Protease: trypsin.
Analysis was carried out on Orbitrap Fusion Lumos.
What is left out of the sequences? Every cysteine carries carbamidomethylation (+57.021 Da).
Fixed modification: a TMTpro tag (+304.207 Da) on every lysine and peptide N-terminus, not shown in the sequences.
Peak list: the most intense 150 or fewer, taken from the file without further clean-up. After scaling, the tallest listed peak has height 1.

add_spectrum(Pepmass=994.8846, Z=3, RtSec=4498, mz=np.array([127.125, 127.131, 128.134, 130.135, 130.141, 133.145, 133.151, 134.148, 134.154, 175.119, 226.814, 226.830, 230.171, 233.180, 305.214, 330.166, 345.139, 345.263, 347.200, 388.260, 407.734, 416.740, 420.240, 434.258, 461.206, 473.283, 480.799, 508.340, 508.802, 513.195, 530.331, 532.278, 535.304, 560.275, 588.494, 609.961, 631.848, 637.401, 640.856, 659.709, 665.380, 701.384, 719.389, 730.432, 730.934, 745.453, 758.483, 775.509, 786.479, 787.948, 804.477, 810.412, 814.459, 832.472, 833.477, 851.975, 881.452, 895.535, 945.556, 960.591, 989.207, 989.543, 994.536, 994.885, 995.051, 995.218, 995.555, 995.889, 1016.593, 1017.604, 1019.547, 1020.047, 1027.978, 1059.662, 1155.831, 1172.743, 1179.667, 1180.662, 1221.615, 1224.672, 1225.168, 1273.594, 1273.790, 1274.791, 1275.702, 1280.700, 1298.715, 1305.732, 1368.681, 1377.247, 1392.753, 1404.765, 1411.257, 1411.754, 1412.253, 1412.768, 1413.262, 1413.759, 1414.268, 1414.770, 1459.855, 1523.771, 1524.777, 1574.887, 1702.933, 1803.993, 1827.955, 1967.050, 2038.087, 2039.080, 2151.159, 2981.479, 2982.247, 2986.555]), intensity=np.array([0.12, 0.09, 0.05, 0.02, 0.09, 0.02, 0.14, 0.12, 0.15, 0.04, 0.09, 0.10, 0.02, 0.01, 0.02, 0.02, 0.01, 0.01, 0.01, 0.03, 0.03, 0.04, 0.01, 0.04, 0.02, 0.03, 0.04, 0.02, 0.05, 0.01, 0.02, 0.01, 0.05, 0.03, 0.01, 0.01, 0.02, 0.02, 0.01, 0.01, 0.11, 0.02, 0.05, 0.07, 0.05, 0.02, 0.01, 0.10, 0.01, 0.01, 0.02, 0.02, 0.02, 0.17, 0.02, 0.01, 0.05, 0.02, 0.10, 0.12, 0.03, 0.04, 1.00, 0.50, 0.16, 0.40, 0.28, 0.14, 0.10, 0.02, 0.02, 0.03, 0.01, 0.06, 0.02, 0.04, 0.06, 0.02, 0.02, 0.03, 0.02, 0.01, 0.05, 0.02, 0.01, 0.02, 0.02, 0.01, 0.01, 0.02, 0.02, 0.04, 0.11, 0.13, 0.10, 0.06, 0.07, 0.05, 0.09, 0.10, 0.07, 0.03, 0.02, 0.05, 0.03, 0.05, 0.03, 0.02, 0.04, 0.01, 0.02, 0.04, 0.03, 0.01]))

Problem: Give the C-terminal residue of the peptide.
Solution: Arginine [R].

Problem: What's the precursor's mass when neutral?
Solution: 2981.632 Da, from (m/z − 1.00728) × 3.

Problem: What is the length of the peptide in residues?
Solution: Number of residues: 22.

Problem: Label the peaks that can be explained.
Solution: 175.119 = y1+ +R; 775.509 = y4+ +PAK; 388.260 = y4++; 960.591 = y6+ +GQ; 480.799 = y6++; 1059.662 = y7+ +V; 530.331 = y7++; 1172.743 = y8+ +L; 1273.790 = y9+ +T; 637.401 = y9++; 1459.855 = y11+ +GE; 730.432 = y11++; 1574.887 = y12+ +D; 787.948 = y12++; 1702.933 = y13+ +Q; 851.975 = y13++; 1803.993 = y14+ +T; 1967.050 = y15+ +Y; 2038.087 = y16+ +A; 1019.547 = y16++; 2151.159 = y17+ +I; 1224.672 = y20++ +PSI; 434.258 = b1+ +T(fo); 535.304 = b2+ +T; 719.389 = b4+ +PS; 832.472 = b5+ +I; 945.556 = b6+ +I; 1016.593 = b7+ +A; 1179.667 = b8+ +Y; 1280.700 = b9+ +T; 1404.765 = b21++; 758.483 = y4-NH3+; 701.384 = b4-H2O+; 814.459 = b5-H2O+; 804.477 = a5+; 989.207 = p-NH3+++; 994.885 = p+++; 345.139 = internal TQD; 305.214 = cleaved tag; 127.125 = reporter ion; 127.131 = reporter ion; 128.134 = reporter ion; 130.135 = reporter ion; 130.141 = reporter ion; 133.145 = reporter ion; 133.151 = reporter ion; 134.148 = reporter ion; 134.154 = reporter ion; 730.934 = y11++ iso1; 833.477 = b5+ iso1; 989.543 = p-NH3+++ iso1; 995.218 = p+++ iso1; 995.555 = p+++ iso2; 995.889 = p+++ iso3; 1017.604 = b7+ iso1; 1020.047 = y16++ iso1; 1180.662 = b8+ iso1; 1225.168 = y20++ iso1; 1274.791 = y9+ iso1; 2039.080 = y16+ iso1

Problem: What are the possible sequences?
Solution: T(fo)TPSIIAYTQDGETLVGQPAKR (high)

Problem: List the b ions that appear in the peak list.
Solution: b1, b2, b4, b5, b6, b7, b8, b9 and b21.

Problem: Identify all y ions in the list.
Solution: y1, y4, y6, y7, y8, y9, y11, y12, y13, y14, y15, y16, y17 and y20.

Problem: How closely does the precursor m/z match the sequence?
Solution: Error 0.0 ppm vs. calculated m/z 994.8846.

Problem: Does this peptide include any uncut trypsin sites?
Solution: After K21; 1 in total.